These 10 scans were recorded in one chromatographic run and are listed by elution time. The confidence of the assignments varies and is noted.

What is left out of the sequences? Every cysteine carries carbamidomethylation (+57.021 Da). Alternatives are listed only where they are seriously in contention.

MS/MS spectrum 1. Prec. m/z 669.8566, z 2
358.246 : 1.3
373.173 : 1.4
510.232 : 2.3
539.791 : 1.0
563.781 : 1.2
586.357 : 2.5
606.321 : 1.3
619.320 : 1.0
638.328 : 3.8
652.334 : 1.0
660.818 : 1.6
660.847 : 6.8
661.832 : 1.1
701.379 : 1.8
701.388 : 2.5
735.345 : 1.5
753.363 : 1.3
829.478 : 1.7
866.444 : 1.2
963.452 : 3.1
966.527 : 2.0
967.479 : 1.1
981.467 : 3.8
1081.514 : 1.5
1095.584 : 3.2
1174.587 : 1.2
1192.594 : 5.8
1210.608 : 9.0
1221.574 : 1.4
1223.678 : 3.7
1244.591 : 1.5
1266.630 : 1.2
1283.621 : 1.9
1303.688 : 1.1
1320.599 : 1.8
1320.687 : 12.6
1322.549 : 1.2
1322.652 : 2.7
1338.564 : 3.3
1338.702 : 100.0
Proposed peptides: none found

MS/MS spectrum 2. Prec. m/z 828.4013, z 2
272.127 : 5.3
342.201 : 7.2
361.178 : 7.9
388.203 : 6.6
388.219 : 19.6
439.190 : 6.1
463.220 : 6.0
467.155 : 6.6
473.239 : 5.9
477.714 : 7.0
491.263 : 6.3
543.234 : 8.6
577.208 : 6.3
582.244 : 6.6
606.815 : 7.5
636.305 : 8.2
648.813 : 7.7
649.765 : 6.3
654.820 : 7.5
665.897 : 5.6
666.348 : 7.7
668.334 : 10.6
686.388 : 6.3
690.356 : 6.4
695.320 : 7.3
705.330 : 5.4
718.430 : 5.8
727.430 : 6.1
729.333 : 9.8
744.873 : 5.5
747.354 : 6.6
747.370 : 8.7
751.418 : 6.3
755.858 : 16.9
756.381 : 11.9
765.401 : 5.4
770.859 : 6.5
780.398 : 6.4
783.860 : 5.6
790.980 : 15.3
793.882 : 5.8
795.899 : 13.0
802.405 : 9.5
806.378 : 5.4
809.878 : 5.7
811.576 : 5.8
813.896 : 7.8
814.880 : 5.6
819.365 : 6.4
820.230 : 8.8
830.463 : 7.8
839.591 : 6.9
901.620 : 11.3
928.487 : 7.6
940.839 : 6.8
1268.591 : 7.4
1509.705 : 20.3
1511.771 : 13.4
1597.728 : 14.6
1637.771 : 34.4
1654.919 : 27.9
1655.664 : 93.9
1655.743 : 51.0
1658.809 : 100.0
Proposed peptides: unidentified

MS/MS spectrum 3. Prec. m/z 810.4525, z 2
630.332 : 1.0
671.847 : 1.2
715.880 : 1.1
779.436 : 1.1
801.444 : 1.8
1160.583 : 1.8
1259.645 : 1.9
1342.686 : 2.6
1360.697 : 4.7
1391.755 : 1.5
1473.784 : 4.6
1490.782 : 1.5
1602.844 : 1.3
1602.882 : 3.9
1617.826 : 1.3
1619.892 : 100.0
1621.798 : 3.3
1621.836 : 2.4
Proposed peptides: unidentified

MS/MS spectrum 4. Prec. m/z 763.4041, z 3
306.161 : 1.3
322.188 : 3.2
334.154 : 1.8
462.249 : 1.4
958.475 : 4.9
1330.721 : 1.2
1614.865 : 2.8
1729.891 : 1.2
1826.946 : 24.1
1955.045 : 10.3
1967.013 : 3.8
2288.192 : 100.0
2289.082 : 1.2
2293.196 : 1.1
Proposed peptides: none found

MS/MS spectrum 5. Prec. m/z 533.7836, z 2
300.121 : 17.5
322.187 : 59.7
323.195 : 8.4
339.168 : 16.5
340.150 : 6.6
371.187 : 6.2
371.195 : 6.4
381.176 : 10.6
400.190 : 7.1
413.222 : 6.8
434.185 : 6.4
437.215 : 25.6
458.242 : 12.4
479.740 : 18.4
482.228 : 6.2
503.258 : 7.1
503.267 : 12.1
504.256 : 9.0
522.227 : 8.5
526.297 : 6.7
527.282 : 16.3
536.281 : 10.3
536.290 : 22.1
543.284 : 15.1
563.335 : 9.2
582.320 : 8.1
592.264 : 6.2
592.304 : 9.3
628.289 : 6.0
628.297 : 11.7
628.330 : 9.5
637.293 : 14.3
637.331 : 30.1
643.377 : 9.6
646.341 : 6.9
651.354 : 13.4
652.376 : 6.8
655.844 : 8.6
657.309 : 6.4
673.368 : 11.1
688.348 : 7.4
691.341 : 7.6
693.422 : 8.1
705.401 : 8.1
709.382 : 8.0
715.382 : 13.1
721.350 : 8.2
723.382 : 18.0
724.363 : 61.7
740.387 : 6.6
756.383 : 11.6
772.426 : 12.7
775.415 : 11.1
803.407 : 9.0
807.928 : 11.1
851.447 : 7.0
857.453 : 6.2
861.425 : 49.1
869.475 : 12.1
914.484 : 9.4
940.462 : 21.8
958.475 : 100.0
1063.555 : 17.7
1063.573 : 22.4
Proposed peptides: no confident match

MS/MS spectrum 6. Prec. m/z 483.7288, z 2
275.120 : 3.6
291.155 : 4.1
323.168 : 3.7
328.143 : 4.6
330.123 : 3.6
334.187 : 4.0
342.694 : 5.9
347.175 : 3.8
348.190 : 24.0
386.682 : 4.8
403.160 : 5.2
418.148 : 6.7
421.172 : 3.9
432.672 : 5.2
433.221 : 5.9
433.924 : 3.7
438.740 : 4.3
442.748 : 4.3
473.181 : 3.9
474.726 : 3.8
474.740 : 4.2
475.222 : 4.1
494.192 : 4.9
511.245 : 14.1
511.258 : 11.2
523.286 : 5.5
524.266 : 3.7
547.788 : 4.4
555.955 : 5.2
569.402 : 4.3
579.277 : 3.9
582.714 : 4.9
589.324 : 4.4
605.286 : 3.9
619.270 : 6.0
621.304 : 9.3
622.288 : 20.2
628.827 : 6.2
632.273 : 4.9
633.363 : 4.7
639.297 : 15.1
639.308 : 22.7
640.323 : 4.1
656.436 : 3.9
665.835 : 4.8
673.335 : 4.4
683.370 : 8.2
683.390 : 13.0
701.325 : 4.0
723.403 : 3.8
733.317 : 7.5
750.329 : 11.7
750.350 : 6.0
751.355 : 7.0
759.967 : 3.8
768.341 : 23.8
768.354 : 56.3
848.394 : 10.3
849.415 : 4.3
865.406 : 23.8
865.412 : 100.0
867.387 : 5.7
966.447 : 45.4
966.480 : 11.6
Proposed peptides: none found

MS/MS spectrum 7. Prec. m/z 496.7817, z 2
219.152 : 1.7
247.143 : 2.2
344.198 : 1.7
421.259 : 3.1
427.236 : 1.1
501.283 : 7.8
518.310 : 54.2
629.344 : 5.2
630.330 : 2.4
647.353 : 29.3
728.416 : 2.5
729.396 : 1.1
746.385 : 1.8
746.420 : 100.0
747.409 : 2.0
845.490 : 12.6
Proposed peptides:
#1 FVIRSNEK	0.40
Ion assignments: a_2 at 219.152; b_2 at 247.143; y_6-H2O at 728.416; y_6-NH3 at 729.396; y_6 at 746.420; y_7 at 845.490

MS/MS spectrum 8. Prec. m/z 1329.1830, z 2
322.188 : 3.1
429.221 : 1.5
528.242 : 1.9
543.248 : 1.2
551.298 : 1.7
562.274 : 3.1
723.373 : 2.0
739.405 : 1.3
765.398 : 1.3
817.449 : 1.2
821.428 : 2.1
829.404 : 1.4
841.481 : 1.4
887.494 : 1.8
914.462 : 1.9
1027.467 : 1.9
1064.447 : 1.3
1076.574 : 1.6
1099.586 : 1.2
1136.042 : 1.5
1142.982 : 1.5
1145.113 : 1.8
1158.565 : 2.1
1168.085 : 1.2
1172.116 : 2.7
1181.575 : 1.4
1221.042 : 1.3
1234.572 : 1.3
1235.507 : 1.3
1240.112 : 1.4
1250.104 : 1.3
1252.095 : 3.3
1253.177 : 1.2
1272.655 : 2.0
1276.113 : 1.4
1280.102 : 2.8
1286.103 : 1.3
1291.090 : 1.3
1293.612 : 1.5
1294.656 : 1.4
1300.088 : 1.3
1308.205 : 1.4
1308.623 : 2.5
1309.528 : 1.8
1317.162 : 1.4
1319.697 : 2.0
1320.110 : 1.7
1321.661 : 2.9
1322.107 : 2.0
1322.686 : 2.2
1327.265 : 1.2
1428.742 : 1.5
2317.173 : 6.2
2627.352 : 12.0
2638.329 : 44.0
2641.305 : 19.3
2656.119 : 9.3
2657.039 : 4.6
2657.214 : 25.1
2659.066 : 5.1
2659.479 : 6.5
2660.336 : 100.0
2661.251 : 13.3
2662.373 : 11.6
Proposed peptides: no reliable match

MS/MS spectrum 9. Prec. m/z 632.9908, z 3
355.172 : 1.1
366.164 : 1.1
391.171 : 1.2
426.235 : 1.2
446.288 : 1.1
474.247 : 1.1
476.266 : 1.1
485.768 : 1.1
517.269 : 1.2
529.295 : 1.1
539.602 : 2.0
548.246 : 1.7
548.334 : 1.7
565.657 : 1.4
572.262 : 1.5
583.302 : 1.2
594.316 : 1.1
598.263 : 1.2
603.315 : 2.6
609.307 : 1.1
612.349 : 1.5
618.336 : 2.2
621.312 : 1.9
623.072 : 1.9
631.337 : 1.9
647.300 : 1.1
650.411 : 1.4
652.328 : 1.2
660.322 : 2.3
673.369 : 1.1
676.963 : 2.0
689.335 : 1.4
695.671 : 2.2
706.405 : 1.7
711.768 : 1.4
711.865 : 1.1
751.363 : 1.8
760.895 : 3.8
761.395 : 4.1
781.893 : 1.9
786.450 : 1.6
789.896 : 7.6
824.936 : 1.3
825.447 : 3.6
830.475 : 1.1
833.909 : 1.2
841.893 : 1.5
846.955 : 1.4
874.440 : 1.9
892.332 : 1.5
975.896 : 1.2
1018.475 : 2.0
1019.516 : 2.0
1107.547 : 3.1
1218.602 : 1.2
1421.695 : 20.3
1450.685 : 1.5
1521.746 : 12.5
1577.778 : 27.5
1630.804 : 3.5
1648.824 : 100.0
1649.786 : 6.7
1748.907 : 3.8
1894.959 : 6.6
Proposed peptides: unassigned
Some peaks fit a peptide that may have been co-isolated: FVAGVTDVSKEMGGIQEK, 3+, precursor 632.32. Ions: y_6 at 631.337; y_9 at 1019.516; y_13 at 1421.695; y_15 at 1577.778; y_16 at 1648.824

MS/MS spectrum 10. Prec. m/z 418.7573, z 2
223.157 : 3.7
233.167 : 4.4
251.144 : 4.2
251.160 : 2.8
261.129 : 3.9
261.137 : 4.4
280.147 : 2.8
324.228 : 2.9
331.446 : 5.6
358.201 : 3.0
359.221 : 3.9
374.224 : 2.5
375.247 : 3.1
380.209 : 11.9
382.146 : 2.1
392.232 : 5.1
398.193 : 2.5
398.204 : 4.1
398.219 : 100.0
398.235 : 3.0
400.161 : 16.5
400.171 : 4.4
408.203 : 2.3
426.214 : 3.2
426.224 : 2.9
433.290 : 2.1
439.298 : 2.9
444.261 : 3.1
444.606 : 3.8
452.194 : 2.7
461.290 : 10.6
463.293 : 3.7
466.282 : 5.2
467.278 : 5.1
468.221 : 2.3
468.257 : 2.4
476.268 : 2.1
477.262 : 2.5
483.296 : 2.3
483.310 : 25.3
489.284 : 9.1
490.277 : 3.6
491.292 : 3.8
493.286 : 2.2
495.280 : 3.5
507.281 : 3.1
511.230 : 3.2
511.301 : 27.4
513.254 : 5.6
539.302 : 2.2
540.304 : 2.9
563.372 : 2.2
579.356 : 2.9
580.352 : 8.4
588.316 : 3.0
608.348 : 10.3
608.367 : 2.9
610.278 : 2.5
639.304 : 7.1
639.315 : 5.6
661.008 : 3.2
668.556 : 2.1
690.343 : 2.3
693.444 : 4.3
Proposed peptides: unknown

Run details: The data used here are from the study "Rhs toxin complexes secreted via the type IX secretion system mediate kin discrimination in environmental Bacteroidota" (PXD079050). The material is from Chryseobacterium nematophagum. Sample conditions: material: culture supernatant (secreted proteins); time: overnight culture; extract: TCA precipitation. Cleaved with trypsin. MS used: timsTOF HT.